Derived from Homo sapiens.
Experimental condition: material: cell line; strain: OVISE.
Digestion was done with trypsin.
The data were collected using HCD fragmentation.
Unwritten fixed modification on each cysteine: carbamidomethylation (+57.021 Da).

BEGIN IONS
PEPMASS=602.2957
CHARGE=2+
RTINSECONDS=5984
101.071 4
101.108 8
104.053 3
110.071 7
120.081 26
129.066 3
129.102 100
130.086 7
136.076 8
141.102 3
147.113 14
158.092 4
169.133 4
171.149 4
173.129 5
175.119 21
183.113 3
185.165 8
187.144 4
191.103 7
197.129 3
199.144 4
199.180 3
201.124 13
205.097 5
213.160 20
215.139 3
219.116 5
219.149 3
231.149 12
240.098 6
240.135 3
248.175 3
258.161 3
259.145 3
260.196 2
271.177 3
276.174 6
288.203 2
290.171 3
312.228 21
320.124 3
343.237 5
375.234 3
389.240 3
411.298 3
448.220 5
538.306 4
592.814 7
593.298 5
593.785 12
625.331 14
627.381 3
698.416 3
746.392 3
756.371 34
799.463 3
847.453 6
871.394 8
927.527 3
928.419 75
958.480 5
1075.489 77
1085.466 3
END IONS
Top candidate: KFGDMSYSIR
Match confidence: 99%
Not ruled out: none in contention
Theoretical neutral mass: 1202.5754 Da
Share of listed intensity explained: 53%
Precursor neutral mass: 1202.577 Da
Order not shown by the fragments: S6-Y7
Ions assigned:
y1: 175.119
y2: 288.203
y3: 375.234
y5: 625.331
y6: 756.371
y7: 871.394
y8: 928.419
y9: 1075.489
b2: 276.174
b4: 448.220
y1-17: 158.092
y2-17: 271.177
b2-18: 258.161
b2-17: 259.145
a1: 101.108
a2: 248.175
parent-17^2: 593.785
int SI-28: 173.129
int SI-18: 183.113
int SI: 201.124
int FG: 205.097
int FGD: 320.124
imm. M: 104.053
imm. F: 120.081
imm. Y: 136.076